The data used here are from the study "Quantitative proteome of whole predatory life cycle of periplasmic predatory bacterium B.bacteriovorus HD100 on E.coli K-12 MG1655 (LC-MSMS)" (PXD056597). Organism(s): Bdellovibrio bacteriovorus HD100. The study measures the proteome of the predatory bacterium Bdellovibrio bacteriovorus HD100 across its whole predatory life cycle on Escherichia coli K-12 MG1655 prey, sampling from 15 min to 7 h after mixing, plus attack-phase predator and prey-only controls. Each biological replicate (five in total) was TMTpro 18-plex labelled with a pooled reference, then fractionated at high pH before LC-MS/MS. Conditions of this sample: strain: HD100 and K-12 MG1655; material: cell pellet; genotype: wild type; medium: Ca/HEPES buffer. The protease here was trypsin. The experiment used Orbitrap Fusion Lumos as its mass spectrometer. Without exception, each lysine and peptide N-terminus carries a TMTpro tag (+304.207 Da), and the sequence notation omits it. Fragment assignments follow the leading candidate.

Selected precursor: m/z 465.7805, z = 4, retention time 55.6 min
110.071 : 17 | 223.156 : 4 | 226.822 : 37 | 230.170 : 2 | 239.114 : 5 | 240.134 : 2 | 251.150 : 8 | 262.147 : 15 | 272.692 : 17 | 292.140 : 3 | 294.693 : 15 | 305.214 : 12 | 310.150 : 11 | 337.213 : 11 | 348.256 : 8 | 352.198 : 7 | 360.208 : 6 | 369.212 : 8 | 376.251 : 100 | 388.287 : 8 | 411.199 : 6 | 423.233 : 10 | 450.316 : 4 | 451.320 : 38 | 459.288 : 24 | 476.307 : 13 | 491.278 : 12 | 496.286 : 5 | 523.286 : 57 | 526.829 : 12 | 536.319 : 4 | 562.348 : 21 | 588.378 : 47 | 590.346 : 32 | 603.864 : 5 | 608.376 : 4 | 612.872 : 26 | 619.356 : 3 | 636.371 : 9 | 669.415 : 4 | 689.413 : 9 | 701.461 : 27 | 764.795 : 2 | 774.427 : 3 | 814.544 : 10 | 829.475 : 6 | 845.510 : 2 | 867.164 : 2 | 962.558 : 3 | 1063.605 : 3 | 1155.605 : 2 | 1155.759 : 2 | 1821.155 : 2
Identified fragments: y1 451.320 | y2 588.378 | y2++ 294.693 | y3 701.461 | y4 814.544 | y5++ 476.307 | y6++ 526.829 | y7++ 562.348 | y8++ 612.872 | y9++ 669.415 | b1 376.251 | b2 523.286 | b3 636.371 | y8-H2O++ 603.864 | b2-CH4SO 459.288 | a1 348.256 | a3 608.376 | int. HL-CO 223.156 | int. TH 239.114 | int. HL 251.150 | int. ATH-H2O 292.140 | int. ATH 310.150 | int. THL 352.198 | int. TATH 411.199 | int. ATHL 423.233 | imm(H) 110.071 | cleaved tag 305.214
Shortlist:
- AM(ox)ITATHLLHK, probability 99%
Modified residues: oxidation on M2
Molecular formula: C71[13C]14H144N18[15N]4O21S
Mass error: -1.0 ppm
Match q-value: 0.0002
Species: Bdellovibrio bacteriovorus
Order not shown by the fragments: none